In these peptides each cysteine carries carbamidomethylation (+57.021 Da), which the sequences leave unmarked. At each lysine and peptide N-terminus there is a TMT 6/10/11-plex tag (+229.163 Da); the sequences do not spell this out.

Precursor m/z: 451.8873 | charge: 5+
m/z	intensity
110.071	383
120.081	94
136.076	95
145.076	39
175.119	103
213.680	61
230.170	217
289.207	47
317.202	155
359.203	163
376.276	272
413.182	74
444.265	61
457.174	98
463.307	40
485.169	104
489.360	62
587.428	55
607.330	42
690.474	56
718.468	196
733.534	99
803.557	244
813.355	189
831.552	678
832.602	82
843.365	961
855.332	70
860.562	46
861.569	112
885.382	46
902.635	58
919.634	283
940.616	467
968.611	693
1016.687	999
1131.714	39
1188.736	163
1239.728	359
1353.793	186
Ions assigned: 376.276 y1 | 733.534 y2 | 832.602 y3 | 919.634 y4 | 1016.687 y5 | 1131.714 y6 | 1188.736 y7 | 587.428 b1 | 718.468 b2 | 831.552 b3 | 968.611 b4 | 1239.728 b7 | 690.474 a2 | 803.557 a3 | 940.616 a4 | 110.071 immonium H | 230.170 tag ion
Candidate: KMLHVGDPSVKK (99%)
Mods: only the fixed ones
Molecular formula: C91[13C]16H183N21[15N]4O24S
Mass error: -0.2 ppm
Intensity explained: 65%
Source protein: Plakophilin-2 (PKP2, Q99959)
Species: Homo sapiens
Precursor neutral mass: 2254.400 Da
Order taken from the database: none

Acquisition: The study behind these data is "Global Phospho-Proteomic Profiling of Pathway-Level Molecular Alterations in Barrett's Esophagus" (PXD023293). Biological source: Homo sapiens. Experimental condition: material: esophageal biopsy; multiplexed: Barrett's esophagus, paired adjacent normal and non-Barrett's control biopsies. The proteins had been digested by trypsin. Recorded on Q Exactive HF-X. Fragment m/z values are singly charged equivalents where a charge could be assigned, and as recorded otherwise.